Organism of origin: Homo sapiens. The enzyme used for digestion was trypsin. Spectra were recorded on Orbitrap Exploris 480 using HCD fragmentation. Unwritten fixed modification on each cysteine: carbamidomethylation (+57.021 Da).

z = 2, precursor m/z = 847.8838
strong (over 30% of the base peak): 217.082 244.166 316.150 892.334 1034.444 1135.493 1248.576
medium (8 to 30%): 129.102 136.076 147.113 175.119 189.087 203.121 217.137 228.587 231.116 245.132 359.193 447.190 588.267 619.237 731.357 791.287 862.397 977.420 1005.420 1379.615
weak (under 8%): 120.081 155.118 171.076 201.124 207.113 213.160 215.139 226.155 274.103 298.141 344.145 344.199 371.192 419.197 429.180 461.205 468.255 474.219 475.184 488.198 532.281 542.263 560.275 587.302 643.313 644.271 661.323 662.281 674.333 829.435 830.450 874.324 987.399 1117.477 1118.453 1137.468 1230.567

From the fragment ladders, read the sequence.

Neutral mass 1693.753 Da (precursor m/z 847.8838, 2+).

Start at 19.018 (water plus a proton) and follow the y series from the C-terminus:
y1 147.113: +128.095 = K
y2 244.166: +97.053 = P
y3 359.193: +115.027 = D
y4 474.219: +115.026 = D
y5 587.302: +113.083 = L/I
y6 674.333: +87.031 = S
y7 731.357: +57.024 = G
y8 862.397: +131.040 = M
y9 977.420: +115.023 = D
y10 1034.444: +57.024 = G
y11 1135.493: +101.049 = T
y12 1248.576: +113.083 = L/I
y13 1379.615: +131.039 = M
From: last y ion; to: whole peptide (MH+); difference: 315.15 = a gap, not read here

From a start of one proton (1.007), the b ions read from the N-terminal end:
b2 217.082: +216.075 = a gap that could be D + T, or E + S
b3 316.150: +99.068 = V
b4 447.190: +131.040 = M
b5 560.275: +113.085 = L/I
b6 661.323: +101.048 = T

Putting the steps together: <216.075>VMLTGDMGSLDDPK. This is not a full sequence. I and L are not distinguished.

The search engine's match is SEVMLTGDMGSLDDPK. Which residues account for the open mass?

- SE: calculated 216.075, observed 216.075
The peptide's calculated mass is 1693.754 Da.

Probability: 0.99
Matched peaks: 129.102 y1-H2O, 147.113 y1, 189.087 a2, 201.124 SL internal, 203.121 VM-CO internal, 215.139 LT internal, 217.082 b2, 217.137 ML-CO internal, 226.155 y2-H2O, 231.116 VM internal, 244.166 y2, 245.132 ML internal, 274.103 TGD internal, 298.141 b3-H2O, 316.150 b3, 344.145 LDD internal, 344.199 VML internal, 359.193 y3, 419.197 a4, 429.180 b4-H2O, 447.190 b4, 474.219 y4, 532.281 a5, 542.263 b5-H2O, 560.275 b5, 587.302 y5, 643.313 b6-H2O, 661.323 b6, 674.333 y6, 731.357 y7, 862.397 y8, 977.420 y9, 1034.444 y10, 1117.477 y11-H2O, 1135.493 y11, 1230.567 y12-H2O, 1248.576 y12, 1379.615 y13